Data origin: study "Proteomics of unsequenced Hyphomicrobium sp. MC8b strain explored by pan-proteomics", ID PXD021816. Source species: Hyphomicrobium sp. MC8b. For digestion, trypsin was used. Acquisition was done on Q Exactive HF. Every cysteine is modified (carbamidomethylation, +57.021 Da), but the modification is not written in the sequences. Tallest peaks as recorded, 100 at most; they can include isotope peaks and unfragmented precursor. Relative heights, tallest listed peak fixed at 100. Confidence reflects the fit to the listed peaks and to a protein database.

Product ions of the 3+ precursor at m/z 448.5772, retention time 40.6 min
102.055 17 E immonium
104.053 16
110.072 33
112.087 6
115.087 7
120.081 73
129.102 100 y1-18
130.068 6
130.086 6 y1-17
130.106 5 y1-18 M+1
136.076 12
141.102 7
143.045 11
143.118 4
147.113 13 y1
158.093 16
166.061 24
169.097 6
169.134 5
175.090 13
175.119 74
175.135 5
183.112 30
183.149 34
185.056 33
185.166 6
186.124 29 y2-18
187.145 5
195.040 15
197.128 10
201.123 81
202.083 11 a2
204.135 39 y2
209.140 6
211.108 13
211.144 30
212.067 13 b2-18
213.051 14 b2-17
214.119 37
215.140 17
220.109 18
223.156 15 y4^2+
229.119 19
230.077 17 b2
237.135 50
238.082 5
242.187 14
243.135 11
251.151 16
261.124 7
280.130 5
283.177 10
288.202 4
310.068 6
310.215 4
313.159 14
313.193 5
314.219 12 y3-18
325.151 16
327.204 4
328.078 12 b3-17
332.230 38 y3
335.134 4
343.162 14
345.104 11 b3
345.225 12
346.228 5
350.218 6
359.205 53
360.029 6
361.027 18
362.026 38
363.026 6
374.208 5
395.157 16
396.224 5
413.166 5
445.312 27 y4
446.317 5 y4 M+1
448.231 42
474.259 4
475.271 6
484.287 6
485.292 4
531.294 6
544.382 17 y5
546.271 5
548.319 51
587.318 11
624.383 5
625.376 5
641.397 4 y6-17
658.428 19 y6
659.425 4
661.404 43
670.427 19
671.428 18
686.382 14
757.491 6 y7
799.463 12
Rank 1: DNDLEVNVLKGK
Reliability: 0.50
Next best: DNDLEVNVIKGK (0.50)
The I/L forms fit the peaks equally well.